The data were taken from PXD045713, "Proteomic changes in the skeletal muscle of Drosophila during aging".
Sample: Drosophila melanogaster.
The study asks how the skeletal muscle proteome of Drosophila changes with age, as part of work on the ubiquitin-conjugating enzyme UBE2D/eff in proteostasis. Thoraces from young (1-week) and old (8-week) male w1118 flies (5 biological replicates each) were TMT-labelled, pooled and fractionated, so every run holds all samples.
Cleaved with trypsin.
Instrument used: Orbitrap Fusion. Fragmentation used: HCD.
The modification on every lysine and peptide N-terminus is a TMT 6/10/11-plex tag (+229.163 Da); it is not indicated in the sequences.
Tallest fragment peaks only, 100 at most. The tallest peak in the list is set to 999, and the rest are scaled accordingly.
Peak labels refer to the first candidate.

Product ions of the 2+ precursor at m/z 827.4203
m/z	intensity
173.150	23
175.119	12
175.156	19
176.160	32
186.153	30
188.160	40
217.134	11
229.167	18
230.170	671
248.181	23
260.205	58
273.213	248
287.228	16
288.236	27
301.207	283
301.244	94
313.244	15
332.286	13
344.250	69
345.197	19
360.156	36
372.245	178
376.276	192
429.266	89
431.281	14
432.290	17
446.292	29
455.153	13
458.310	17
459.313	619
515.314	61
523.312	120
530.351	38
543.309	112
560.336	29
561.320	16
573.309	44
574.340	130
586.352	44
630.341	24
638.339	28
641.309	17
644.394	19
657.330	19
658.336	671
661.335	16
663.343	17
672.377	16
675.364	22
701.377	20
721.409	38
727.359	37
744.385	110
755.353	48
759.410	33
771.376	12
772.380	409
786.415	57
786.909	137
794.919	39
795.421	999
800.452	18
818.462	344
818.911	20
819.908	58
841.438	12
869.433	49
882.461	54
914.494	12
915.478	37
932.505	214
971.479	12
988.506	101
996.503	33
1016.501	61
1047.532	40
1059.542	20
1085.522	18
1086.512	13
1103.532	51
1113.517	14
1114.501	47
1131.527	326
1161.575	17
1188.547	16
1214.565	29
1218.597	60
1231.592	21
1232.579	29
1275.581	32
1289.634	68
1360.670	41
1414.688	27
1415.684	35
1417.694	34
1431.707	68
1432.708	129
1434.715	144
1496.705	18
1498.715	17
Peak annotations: 376.276 y1, 523.312 y2, 638.339 y3, 882.461 y5, 996.503 y6, 301.207 b1, 372.245 b2, 429.266 b3, 543.309 b4, 658.336 b5, 772.380 b6, 869.433 b7, 1016.501 b8, 1131.527 b9, 459.313 y2-CH4SO, 574.340 y3-CH4SO, 721.409 y4-CH4SO, 818.462 y5-CH4SO, 932.505 y6-CH4SO, 1047.532 y7-CH4SO, 1161.575 y8-CH4SO, 1218.597 y9-CH4SO, 1289.634 y10-CH4SO, 641.309 b5-NH3, 755.353 b6-NH3, 1113.517 b9-H2O, 1114.501 b9-NH3, 1214.565 b10-CH4SO, 273.213 a1, 344.250 a2, 515.314 a4, 630.341 a5, 744.385 a6, 841.438 a7, 988.506 a8, 1103.532 a9, 795.421 parent-CH4SO^2, 818.911 parent-NH3^2, 360.156 internal-PFD, 230.170 tag ion
ID: AAGNDNPFDM[Oxidation]K, almost certain, 99%
Precursor error: +1.6 ppm; Intensity explained: 77%; Cleavages seen: 10 of 10; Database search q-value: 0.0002; Protein match: RH49324p (COX5B, Q86NN8); Residues: 82-92; Protein's organism: Drosophila melanogaster; Measured neutral mass: 1652.826 Da; Stretches of unproven order: none